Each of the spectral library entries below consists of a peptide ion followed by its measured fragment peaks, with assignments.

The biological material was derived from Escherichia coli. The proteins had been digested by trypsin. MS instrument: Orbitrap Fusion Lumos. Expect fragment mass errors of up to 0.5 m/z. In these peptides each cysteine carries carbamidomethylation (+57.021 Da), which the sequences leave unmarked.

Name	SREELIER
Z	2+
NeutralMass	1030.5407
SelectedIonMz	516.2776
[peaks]
    (110.1, 45)
    (115.1, 39)
    (129.1, 100)
    (130.1, 47)
    (136.1, 28)
    (147.1, 40)
    (155.1, 20)
    (158.1, 28)
    (172.1, 21)
    (175.1, 91) = y1
    (185.1, 19)
    (186.1, 23)
    (187.2, 17)
    (201.1, 27)
    (212.1, 19)
    (221.0, 18)
    (227.1, 34) = b2-NH3
    (241.1, 19)
    (244.2, 20) = b2
    (272.2, 22)
    (274.1, 18)
    (288.1, 18)
    (302.2, 19)
    (330.2, 22) = y5++
    (359.1, 26)
    (418.3, 28)
    (430.2, 21)
    (464.3, 18)
    (471.1, 18)
    (488.2, 39)
    (498.2, 34)
    (499.4, 28)
    (502.1, 25) = b4
    (531.2, 20)
    (615.2, 25) = b5
    (617.3, 43)
    (659.3, 29) = y5
    (728.3, 21) = b6
    (745.4, 23)
    (788.4, 29) = y6
$$$$
Confidence: 99%

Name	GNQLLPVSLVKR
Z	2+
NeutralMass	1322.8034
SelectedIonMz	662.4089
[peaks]
    (120.1, 9)
    (129.1, 20)
    (155.1, 5) = b2-NH3
    (169.1, 10)
    (172.0, 18) = b2
    (175.1, 28) = y1
    (189.1, 12)
    (197.1, 9)
    (201.2, 5)
    (214.2, 9)
    (226.1, 15)
    (243.1, 7)
    (266.1, 7)
    (282.2, 9) = b3-H2O
    (283.1, 20) = b3-NH3
    (284.1, 17)
    (286.2, 9) = y2-NH3
    (300.1, 52) = b3
    (303.2, 6) = y2
    (310.2, 5)
    (351.2, 14) = y6++
    (368.2, 14)
    (369.1, 10)
    (379.2, 17)
    (385.1, 7)
    (397.3, 18)
    (398.2, 5)
    (413.2, 9) = b4
    (492.2, 5)
    (496.3, 7)
    (602.3, 10) = y5
    (701.4, 6) = y6
    (780.5, 7) = y7-H2O
    (781.3, 8)
    (798.5, 100) = y7
    (799.5, 36) = y7 13C
    (894.6, 5)
    (911.5, 24) = y8
    (912.6, 14) = y8 13C
    (1024.6, 20) = y9
$$$$
Confidence: 99%